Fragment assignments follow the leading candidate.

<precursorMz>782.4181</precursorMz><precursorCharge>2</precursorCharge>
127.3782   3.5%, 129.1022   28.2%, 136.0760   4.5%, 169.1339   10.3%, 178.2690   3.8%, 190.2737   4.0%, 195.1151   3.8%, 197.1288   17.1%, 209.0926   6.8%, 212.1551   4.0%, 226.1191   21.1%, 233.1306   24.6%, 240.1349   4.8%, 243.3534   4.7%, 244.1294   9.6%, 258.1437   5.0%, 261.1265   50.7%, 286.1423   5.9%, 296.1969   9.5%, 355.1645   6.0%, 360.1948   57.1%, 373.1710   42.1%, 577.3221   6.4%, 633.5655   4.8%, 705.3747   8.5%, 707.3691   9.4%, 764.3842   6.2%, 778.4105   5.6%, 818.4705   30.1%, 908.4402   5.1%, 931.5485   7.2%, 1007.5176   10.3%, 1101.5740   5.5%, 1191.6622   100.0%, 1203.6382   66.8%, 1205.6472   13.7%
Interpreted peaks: y5 = 577.3221, y6 +Q = 705.3747, y7 +L = 818.4705, y8 +I = 931.5485, y10 +PY = 1191.6622, b2 +DK = 244.1294, b3 +E = 373.1710, y1-H2O = 129.1022, y2-H2O = 258.1437, b2-H2O = 226.1191, b3-H2O = 355.1645, imm(Y) = 136.0760
Sequence: DKEPYILQTSLEK - firm, 99%
Monoisotopic mass: 1562.8192 Da | Share of listed intensity explained: 44% | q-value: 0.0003 | From protein: Elongator complex protein 1 (LOC113503364, A0A7E5WLQ1) | Location: 1195-1207

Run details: The study covers Spodoptera frugiperda and Trichoplusia ni. Conditions of this sample: strain: High Five; material: cells; extract: tryptic peptides, high pH reversed-phase prefractionated; method: MaxQuant Andromeda peak list, HCD FTMS. The sample was digested using trypsin. Charge deconvolution was applied to those fragments whose charge was readable.